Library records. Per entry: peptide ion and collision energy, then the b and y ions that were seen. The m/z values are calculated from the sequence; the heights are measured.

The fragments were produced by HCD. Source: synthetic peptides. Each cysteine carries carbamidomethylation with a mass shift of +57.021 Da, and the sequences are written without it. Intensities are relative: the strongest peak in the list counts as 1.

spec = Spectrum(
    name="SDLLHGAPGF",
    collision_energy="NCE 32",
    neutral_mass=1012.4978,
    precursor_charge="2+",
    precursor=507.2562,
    mz_array=[166.086,203.066,223.108,316.150,320.160,347.680,391.198,396.206,424.717,429.234,566.293,585.278,623.315,694.352,698.362,791.405,811.446,848.426,926.473],
    intensity_array=[0.61,0.10,0.10,0.11,0.90,0.02,0.02,0.03,0.02,0.03,0.19,0.05,0.51,1.00,0.05,0.02,0.07,0.30,0.02],
    label=["y_1","b_2","y_2","b_3","y_3","b_7^2","y_4","b_8^2","b_9^2","b_4","b_5","y_6","b_6","b_7","y_7","b_8","y_8","b_9","y_9"]
)

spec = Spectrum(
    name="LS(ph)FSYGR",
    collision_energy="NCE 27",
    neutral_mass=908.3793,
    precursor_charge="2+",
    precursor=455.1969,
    mz_array=[175.119,232.140,241.622,281.090,315.156,395.204,482.236,629.304,796.303],
    intensity_array=[0.06,0.13,0.02,0.16,0.03,0.32,1.00,0.68,0.24],
    label=["y_1","y_2","y_4^2","b_2","y_5^2","y_3","y_4","y_5","y_6"]
)

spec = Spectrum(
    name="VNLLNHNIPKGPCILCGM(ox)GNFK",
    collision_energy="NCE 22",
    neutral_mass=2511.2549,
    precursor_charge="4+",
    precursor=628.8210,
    mz_array=[147.113,214.119,327.203,335.155,415.170,459.761,465.246,471.712,486.594,524.289,561.984,612.281,615.327,669.302,691.666,729.388,767.055,785.930,789.390,797.881,805.069,829.333,842.472,918.516,922.487,942.417,950.998],
    intensity_array=[0.03,0.19,0.06,0.06,0.31,0.08,0.06,0.14,0.28,0.11,0.11,0.06,0.03,0.44,0.06,0.61,0.42,0.89,0.03,0.17,0.31,1.00,0.22,0.33,0.03,0.19,0.03],
    label=["y_1","b_2","b_3","y_6^2","y_7^2","b_8^2","y_4","y_8^2","b_13^3","b_14^3","b_15^3","y_5","b_16^3","y_6","y_18^3","b_13^2","y_20^3","b_14^2","b_21^3","y_14^2","y_21^3","y_7","b_15^2","b_8","b_16^2","y_8","b_17^2"]
)

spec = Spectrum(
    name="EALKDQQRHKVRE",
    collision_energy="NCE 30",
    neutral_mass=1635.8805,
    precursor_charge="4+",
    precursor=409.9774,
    mz_array=[148.060,201.087,266.166,304.162,334.696,360.872,399.215,403.230,412.746,441.913,476.775,479.608,497.283,503.287,531.325,540.805,598.318,662.366,668.384],
    intensity_array=[0.03,0.03,0.23,0.10,0.10,0.30,0.30,0.60,0.13,0.93,0.30,0.73,0.10,0.27,0.23,0.30,1.00,0.47,0.07],
    label=["y_1","b_2","y_4^2","y_2","y_5^2","y_8^3","y_9^3","y_3","y_6^2","y_10^3","y_7^2","y_11^3","b_12^3","y_12^3","y_4","y_8^2","y_9^2","y_10^2","y_5"]
)

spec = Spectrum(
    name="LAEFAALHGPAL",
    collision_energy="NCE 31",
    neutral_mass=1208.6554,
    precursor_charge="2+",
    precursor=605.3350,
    mz_array=[132.102,185.128,203.139,300.192,314.171,339.700,357.213,375.219,448.753,455.743,461.239,494.272,504.269,513.274,532.277,539.788,603.314,607.356,678.393,716.398,749.430,853.457,896.499,910.478,1007.531,1025.542,1078.568,1096.579],
    intensity_array=[0.10,1.00,0.02,0.06,0.51,0.02,0.12,0.02,0.05,0.02,0.07,0.41,0.07,0.02,0.06,0.03,0.04,0.21,0.37,0.01,0.54,0.02,0.47,0.04,0.08,0.42,0.05,0.21],
    label=["y_1","b_2","y_2","y_3","b_3","y_7^2","y_4","y_8^2","y_9^2","b_9^2","b_4","y_5","b_10^2","y_10^2","b_5","b_11^2","b_6","y_6","y_7","b_7","y_8","b_8","y_9","b_9","b_10","y_10","b_11","y_11"]
)

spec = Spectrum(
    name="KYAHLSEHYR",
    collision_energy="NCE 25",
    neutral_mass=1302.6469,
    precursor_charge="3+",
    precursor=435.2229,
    mz_array=[175.119,238.124,250.634,292.166,302.646,307.176,338.182,346.162,350.692,363.203,402.704,415.214,471.233,475.241,483.743,500.262,506.752,565.275,588.283,604.284,613.346,691.316,804.400,941.459],
    intensity_array=[0.10,0.09,0.06,0.02,0.02,0.04,0.09,0.09,0.03,0.01,0.14,0.06,0.41,0.18,0.02,0.26,0.45,0.02,1.00,0.17,0.01,0.49,0.19,0.03],
    label=["y_1","y_3^2","b_4^2","b_2","y_4^2","b_5^2","y_2","y_5^2","b_6^2","b_3","y_6^2","b_7^2","y_7^2","y_3","b_8^2","b_4","y_8^2","b_9^2","y_9^2","y_4","b_5","y_5","y_6","y_7"]
)

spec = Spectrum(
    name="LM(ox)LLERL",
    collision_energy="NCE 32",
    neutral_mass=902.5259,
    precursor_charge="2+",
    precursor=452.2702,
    mz_array=[132.102,261.127,288.203,374.211,395.728,417.246,530.330,643.414,790.449],
    intensity_array=[0.01,0.20,0.06,0.05,0.03,0.19,0.54,1.00,0.18],
    label=["y_1","b_2","y_2","b_3","y_6^2","y_3","y_4","y_5","y_6"]
)

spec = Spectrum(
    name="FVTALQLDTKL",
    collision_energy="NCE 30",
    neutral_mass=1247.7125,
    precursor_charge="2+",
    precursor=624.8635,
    mz_array=[132.102,247.144,260.197,348.192,361.245,415.753,419.229,476.271,532.313,589.356,660.372,717.414,830.498,901.535,1002.583,1101.651],
    intensity_array=[0.07,0.50,0.09,0.16,0.15,0.04,0.05,0.13,0.05,0.16,0.02,0.24,0.29,0.21,1.00,0.05],
    label=["y_1","b_2","y_2","b_3","y_3","y_7^2","b_4","y_4","b_5","y_5","b_6","y_6","y_7","y_8","y_9","y_10"]
)

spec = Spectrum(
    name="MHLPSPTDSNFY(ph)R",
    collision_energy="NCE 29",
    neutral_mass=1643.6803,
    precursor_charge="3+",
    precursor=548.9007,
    mz_array=[175.119,269.107,283.112,332.168,382.191,382.692,418.149,440.205,540.213,565.217,566.276,679.260,764.376,766.292,879.403,881.319,982.367],
    intensity_array=[0.11,0.91,0.11,0.13,1.00,0.15,0.53,0.07,0.19,0.92,0.67,0.61,0.08,0.57,0.16,0.70,0.19],
    label=["y_1","b_2","y_3^2","b_6^2","b_3","b_7^2","y_2","b_8^2","y_8^2","y_3","b_5","y_4","b_7","y_5","b_8","y_6","y_7"]
)

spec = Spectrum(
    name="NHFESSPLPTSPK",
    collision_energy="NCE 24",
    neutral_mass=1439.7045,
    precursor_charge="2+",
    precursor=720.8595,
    mz_array=[244.166,252.109,399.178,528.220,529.298,663.838,702.284,739.435,826.467,912.421,913.499,1042.542,1189.610,1197.553],
    intensity_array=[0.15,1.00,0.31,0.15,0.31,0.31,0.08,0.15,0.15,0.15,0.23,0.38,0.85,0.08],
    label=["y_2","b_2","b_3","b_4","y_5","y_12^2","b_6","y_7","y_8","b_8","y_9","y_10","y_11","b_11"]
)

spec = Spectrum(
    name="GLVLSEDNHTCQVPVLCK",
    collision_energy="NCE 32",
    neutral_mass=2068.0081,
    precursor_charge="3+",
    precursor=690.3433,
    mz_array=[147.113,171.113,270.181,307.143,383.265,420.228,502.257,519.296,616.349,621.310,678.332,715.417,735.845,800.366,843.882,900.424,949.959,1003.506,1006.501,1104.554],
    intensity_array=[0.24,0.55,0.68,0.57,0.04,0.38,0.06,0.06,1.00,0.05,0.10,0.13,0.07,0.08,0.56,0.30,0.07,0.08,0.05,0.12],
    label=["y_1","b_2","b_3","y_2","b_4","y_3","y_8^2","y_4","y_5","y_10^2","y_11^2","y_6","y_12^2","y_13^2","y_14^2","y_15^2","y_16^2","y_8","y_17^2","y_9"]
)

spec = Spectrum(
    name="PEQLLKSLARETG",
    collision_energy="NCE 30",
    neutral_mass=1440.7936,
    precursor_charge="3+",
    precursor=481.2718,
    mz_array=[227.103,355.161,398.732,431.243,462.231,468.245,487.785,533.268,544.327,581.329,608.356,646.352,672.878,733.384,861.479,974.563,1087.647],
    intensity_array=[0.25,0.48,0.08,0.11,0.05,0.42,0.05,0.48,0.08,0.12,0.22,0.32,0.40,1.00,0.26,0.07,0.04],
    label=["b_2","b_3","b_7^2","y_8^2","y_4","b_4","y_9^2","y_5","y_10^2","b_5","y_11^2","y_6","y_12^2","y_7","y_8","y_9","y_10"]
)

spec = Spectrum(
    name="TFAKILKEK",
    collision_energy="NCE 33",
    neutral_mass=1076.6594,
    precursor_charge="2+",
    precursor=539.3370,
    mz_array=[147.113,249.123,276.155,320.160,379.760,404.250,415.279,448.255,488.813,517.334],
    intensity_array=[1.00,0.97,0.47,0.18,0.16,0.53,0.28,0.12,0.29,0.57],
    label=["y_1","b_2","y_2","b_3","y_6^2","y_3","y_7^2","b_4","y_8^2","y_4"]
)

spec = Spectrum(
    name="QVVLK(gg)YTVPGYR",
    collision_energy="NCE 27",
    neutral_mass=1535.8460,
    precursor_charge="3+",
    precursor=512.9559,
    mz_array=[175.119,228.134,246.632,327.203,395.204,440.287,492.257,549.291,591.325,605.833,655.367,682.425,692.373,855.436],
    intensity_array=[0.01,0.04,0.25,0.02,0.04,0.01,1.00,0.03,0.10,0.02,0.02,0.01,0.11,0.06],
    label=["y_1","b_2","y_4^2","b_3","y_3","b_4","y_4","y_8^2","y_5","y_9^2","y_10^2","b_5","y_6","y_7"]
)